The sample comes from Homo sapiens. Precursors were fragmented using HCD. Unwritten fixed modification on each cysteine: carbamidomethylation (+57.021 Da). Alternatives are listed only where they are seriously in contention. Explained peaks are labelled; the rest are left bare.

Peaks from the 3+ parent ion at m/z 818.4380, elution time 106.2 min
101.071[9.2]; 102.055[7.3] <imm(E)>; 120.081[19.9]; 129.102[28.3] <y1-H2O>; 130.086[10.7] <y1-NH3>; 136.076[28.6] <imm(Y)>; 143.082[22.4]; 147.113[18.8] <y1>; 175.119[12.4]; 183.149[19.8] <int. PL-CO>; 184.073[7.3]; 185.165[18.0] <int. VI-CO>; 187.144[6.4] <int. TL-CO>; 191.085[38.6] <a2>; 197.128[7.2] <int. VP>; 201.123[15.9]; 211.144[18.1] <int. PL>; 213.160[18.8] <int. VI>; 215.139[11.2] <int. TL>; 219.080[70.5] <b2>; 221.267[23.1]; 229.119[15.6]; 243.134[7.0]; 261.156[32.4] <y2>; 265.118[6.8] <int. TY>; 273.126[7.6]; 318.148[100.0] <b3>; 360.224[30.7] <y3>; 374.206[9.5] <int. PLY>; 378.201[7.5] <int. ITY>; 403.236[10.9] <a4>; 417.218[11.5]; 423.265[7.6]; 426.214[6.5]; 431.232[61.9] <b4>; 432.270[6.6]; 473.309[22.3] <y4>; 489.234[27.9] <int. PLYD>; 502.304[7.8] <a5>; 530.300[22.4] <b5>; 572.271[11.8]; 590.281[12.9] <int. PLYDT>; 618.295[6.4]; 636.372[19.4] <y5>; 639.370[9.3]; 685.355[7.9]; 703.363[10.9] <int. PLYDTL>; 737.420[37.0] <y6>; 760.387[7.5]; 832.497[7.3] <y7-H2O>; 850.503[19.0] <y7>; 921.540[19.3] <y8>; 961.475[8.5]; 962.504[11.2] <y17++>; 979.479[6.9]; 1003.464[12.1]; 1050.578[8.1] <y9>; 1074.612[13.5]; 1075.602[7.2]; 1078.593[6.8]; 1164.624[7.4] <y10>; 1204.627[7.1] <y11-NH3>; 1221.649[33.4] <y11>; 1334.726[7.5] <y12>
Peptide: SMVIVPLYDTLGNEAITYIVNK
Match confidence: almost certain, 99%
PTMs: none; Theoretical neutral mass: 2452.2923 Da; Intensity explained: 76%; Cleavages seen: 16 of 21; Precursor neutral mass: 2452.292 Da; Stretches of unproven order: S1-M2, P6-T10